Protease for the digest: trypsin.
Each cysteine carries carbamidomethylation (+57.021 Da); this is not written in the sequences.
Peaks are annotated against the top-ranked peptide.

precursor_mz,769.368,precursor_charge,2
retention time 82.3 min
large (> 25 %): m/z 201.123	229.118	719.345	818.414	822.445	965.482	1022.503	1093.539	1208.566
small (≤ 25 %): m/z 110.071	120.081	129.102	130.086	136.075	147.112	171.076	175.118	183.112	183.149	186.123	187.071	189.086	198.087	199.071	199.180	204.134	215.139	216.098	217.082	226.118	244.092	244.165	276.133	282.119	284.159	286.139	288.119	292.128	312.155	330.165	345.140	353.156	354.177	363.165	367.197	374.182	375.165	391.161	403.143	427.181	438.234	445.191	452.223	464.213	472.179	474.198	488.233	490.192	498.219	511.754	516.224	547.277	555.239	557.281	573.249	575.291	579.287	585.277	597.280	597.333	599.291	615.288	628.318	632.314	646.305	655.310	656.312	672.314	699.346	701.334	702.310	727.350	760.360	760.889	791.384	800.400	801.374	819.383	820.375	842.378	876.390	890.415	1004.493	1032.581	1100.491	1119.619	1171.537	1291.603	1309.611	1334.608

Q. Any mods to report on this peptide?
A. The answer is no.

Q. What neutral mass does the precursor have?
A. Neutral mass = 2 × (m/z − 1.00728) = 1536.721 Da.

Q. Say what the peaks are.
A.
m/z 147.112: y1 +K
m/z 204.134: y2 +G
m/z 367.197: y3 +Y
m/z 438.234: y4 +A
m/z 575.291: y5 +H
m/z 632.314: y6 +G
m/z 719.345: y7 +S
m/z 818.414: y8 +V
m/z 965.482: y9 +F
m/z 1022.503: y10 +G
m/z 511.754: y10 2+
m/z 1093.539: y11 +A
m/z 547.277: y11 2+
m/z 1309.611: y13 +SE
m/z 655.310: y13 2+
m/z 229.118: b2 +DL
m/z 445.191: b4 +SE
m/z 516.224: b5 +A
m/z 573.249: b6 +G
m/z 819.383: b8 +FV
m/z 1100.491: b11 +SGH
m/z 1171.537: b12 +A
m/z 1334.608: b13 +Y
m/z 129.102: y1-H2O
m/z 130.086: y1-NH3
m/z 186.123: y2-H2O
m/z 615.288: y6-NH3
m/z 701.334: y7-H2O
m/z 800.400: y8-H2O
m/z 1004.493: y10-H2O
m/z 1291.603: y13-H2O
m/z 646.305: y13-H2O 2+
m/z 427.181: b4-H2O
m/z 498.219: b5-H2O
m/z 555.239: b6-H2O
m/z 702.310: b7-H2O
m/z 801.374: b8-H2O
m/z 201.123: a2
m/z 488.233: a5
m/z 760.360: precursor-H2O 2+
m/z 189.086: internal-SE-CO
m/z 199.071: internal-SE-H2O
m/z 217.082: internal-SE
m/z 276.133: internal-AGF
m/z 282.119: internal-SGH
m/z 288.119: internal-SEA
m/z 292.128: internal-AYG
m/z 312.155: internal-LSE-H2O
m/z 330.165: internal-LSE
m/z 345.140: internal-SEAG
m/z 353.156: internal-SGHA
m/z 110.071: immonium H
m/z 120.081: immonium F
m/z 136.075: immonium Y

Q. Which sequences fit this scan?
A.
1. DLSEAGFVSGHAYGK	99%

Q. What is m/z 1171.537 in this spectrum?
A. m/z 1171.537 is assigned as b12, that is, the first 12 residues (DLSEAGFVSGHA), charge 1+.

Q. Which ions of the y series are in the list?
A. y1, y2, y3, y4, y5, y6, y7, y8, y9, y10, y11 and y13.

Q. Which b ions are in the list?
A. b2, b4, b5, b6, b8, b11, b12 and b13.

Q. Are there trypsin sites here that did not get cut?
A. Zero missed sites.